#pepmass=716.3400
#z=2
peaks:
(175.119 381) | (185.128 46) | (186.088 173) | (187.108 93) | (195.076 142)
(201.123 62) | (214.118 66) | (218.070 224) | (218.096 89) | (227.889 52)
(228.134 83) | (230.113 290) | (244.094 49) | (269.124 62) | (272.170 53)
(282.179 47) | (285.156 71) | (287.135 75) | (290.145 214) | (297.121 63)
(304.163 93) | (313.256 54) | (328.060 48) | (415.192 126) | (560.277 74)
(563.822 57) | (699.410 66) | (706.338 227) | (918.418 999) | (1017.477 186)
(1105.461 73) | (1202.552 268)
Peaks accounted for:
- 175.12: y1+
- 186.09: QG internal
- 201.12: SL internal
- 228.13: QV internal
- 230.11: b2+
- 269.12: b3-H2O+
- 285.16: GQV internal
- 287.14: b3+
- 290.15: y2+
- 415.19: b4+
- 706.34: y6+
- 918.42: y8+
- 1017.48: y9+
- 1202.55: y11+
Proposed peptide: TQGQVPDSLTDDR - very high
PTMs: none
Elemental formula: C57H94N18O25
Monoisotopic mass: 1430.6638 Da
Intensity explained: 70%
Cleavages seen: 7 of 12
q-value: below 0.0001
Taxon: Homo sapiens
Measured neutral mass: 1430.665 Da
Residues the ladder does not order: T1-Q2, P6-D7, S8-D11

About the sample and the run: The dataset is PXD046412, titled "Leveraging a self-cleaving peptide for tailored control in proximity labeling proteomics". Taxon: Homo sapiens. Experimental condition: material: cells; extract: streptavidin pull-down of biotinylated proteins. Cleavage enzyme: trypsin. The instrument was Q Exactive HF. Charge deconvolution was applied to those fragments whose charge was readable.